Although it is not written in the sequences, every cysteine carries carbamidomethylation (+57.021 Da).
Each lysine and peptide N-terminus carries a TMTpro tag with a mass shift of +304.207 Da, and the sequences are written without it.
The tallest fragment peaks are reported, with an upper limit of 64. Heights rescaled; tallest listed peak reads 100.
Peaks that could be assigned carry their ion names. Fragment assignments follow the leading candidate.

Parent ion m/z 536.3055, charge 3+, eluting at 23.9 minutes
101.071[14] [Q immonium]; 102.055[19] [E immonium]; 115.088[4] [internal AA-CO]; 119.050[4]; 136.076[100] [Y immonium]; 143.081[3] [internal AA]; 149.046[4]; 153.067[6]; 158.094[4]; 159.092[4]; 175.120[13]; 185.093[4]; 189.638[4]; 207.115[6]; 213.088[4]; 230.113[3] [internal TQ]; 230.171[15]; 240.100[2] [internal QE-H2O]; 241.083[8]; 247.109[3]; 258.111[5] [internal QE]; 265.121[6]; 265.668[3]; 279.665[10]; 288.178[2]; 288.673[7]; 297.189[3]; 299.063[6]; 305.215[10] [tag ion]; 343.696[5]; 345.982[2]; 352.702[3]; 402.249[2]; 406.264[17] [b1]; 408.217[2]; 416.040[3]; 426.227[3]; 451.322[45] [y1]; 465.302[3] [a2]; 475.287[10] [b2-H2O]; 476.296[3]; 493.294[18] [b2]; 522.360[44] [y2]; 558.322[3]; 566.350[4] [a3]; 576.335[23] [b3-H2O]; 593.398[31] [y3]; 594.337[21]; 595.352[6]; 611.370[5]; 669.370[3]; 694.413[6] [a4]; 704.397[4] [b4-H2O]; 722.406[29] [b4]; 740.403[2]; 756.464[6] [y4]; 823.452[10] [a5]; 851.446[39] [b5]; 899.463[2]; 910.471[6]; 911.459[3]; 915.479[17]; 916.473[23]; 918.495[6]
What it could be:
  TSTQEYAAK | 99%
Modifications: only the fixed ones | Calculated mass: 1605.8859 Da | Bonds covered: 7 of 8 | Source protein: Calcium/calmodulin-dependent protein kinase type II subunit gamma (Camk2g, Q923T9) | Measured neutral mass: 1605.895 Da | Order not fixed by the main ion series: T3-Q4

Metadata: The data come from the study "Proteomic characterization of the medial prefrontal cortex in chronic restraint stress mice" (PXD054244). The sample derives from Mus musculus. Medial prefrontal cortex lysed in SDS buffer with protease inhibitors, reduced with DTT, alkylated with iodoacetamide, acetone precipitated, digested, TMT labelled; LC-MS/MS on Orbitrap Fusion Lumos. Sample conditions: material: medial prefrontal cortex. The protein sample was treated with trypsin for digestion. Spectrometer: Orbitrap Fusion Lumos.